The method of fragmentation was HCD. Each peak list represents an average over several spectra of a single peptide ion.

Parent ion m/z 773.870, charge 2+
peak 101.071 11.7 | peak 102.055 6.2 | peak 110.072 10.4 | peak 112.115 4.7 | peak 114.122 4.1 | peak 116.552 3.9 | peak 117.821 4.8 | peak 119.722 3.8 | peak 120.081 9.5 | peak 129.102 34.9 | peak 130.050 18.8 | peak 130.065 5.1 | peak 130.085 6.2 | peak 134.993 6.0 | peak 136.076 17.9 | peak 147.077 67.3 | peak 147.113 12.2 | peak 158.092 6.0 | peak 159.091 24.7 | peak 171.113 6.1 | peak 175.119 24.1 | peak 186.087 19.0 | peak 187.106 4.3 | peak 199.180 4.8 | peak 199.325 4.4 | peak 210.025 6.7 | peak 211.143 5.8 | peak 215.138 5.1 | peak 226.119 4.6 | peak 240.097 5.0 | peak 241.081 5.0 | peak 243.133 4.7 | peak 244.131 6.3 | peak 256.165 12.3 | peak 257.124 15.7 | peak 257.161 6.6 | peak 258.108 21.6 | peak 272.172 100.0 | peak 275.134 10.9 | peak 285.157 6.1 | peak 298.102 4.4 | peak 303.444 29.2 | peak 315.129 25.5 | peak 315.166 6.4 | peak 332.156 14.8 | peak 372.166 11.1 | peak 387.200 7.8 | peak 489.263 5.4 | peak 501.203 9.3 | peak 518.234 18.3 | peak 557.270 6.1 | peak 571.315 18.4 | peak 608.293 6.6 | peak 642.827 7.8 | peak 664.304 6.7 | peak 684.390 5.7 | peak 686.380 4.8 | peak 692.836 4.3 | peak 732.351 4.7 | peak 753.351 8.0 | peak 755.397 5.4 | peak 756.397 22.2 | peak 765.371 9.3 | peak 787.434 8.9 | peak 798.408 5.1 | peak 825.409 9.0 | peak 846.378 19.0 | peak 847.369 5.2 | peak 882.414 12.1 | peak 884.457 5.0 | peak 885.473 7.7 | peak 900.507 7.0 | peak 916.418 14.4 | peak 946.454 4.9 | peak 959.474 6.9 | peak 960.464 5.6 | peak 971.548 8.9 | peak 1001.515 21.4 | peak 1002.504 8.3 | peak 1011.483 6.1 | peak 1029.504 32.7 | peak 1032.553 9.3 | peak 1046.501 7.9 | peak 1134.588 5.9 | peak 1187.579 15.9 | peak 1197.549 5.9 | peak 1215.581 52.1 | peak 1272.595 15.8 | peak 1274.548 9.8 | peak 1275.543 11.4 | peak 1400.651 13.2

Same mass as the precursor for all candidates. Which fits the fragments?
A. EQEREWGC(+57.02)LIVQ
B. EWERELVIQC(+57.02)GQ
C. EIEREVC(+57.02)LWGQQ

C, which is EIEREVC(+57.02)LWGQQ. The number of matched b and y ions is 3 for A, 3 for B and 12 for C.

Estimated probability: 0.99
Fragment ions: 101.071 is Imm-Q, 102.055 is a1, 130.050 is y1-NH3, 147.077 is y1, 159.091 is Imm-W, 215.138 is a2, 243.133 is b2, 257.124 is y2-H2O, 258.108 is y2-NH3, 275.134 is y2, 315.129 is y3-NH3, 332.156 is y3, 372.166 is internal-WGQ, 501.203 is y4-NH3, 518.234 is y4, 608.293 is b9²⁺, 756.397 is b6, 916.418 is b7, 1001.515 is a8, 1002.504 is a8 M+1, 1011.483 is b8-H2O, 1029.504 is b8, 1187.579 is a9, 1215.581 is b9, 1272.595 is b10, 1400.651 is b11